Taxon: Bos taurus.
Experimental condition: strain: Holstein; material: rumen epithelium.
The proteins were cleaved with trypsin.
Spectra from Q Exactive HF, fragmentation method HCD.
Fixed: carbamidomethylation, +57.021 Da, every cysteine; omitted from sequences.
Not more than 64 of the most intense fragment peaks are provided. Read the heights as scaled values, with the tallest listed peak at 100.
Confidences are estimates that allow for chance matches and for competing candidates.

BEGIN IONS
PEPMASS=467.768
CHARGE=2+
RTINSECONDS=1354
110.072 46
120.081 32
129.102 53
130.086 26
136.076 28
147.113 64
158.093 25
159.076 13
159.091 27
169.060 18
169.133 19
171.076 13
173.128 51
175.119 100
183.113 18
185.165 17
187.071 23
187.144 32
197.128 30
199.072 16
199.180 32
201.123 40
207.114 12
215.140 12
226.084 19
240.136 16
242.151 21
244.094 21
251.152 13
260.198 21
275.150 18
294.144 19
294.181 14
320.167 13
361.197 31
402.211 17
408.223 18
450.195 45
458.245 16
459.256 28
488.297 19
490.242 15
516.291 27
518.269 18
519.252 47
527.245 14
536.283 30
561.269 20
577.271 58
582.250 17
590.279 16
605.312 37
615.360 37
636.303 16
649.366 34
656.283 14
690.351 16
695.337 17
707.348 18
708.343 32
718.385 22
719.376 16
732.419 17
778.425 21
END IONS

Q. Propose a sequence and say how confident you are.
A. RYPVPFR
ID confidence: probable
Alternative assignments: none close

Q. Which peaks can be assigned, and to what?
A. 120.081 -> imm. F, 136.076 -> imm. Y, 158.093 -> y1-17, 175.119 -> y1, 320.167 -> b2, 402.211 -> y3-17, 459.256 -> precursor-17^2+, 488.297 -> a4, 516.291 -> b4, 615.360 -> y5, 778.425 -> y6

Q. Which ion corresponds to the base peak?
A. Ion: y1. m/z: 175.119. Corresponds to the last residue (R), charge 1+.

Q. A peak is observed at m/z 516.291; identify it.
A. Ion: b4. m/z: 516.291. Corresponds to the first 4 residues (RYPV), charge 1+.

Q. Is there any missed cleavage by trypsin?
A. The number of missed sites is 1: after R1.

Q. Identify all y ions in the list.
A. y1, y5 and y6.